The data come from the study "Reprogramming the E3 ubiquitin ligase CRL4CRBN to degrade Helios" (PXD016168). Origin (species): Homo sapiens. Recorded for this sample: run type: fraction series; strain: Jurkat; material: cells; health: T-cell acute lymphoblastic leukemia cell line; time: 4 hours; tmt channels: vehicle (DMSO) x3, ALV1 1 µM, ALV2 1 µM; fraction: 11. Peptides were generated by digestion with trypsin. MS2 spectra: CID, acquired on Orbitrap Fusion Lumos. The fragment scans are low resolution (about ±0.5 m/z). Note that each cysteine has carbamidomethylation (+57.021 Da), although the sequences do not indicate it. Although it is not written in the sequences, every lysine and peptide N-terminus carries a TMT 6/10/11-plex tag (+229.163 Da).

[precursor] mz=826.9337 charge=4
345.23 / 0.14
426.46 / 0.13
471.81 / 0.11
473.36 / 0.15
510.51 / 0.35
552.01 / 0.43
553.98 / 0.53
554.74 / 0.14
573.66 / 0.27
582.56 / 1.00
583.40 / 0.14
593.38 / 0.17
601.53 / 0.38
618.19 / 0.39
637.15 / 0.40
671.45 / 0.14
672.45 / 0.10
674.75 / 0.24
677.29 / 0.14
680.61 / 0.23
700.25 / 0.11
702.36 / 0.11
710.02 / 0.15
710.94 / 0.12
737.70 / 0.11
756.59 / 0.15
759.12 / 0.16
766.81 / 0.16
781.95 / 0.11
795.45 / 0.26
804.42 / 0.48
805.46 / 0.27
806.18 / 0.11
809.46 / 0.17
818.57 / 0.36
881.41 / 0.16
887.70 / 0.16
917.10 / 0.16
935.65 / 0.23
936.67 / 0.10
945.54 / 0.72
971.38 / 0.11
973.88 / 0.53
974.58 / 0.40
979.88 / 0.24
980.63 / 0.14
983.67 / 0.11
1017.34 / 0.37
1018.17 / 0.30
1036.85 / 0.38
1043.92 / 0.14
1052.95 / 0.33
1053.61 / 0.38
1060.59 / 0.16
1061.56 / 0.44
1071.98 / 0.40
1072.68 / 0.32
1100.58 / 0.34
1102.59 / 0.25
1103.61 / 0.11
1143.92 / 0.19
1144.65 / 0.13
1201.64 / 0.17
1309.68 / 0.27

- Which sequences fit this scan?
  1. VDEGAGDSAAVASGGAQTLALAGSPAPSGHPK	confident, 99%

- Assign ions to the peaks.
  - y2, 473.36
- y8++, 510.51
- y9++, 553.98
- y10++, 582.56
- y13++, 710.02
- y16++, 881.41
- y19++, 973.88
- y20++, 1017.34
- y21++, 1052.95
- y21+++, 702.36
- b10, 1102.59
- b11, 1201.64
- b18++, 887.70
- b20++, 979.88
- b22++, 1071.98
- b24++, 1143.92
- y3-NH3, 593.38
- b10 isotope, 1103.61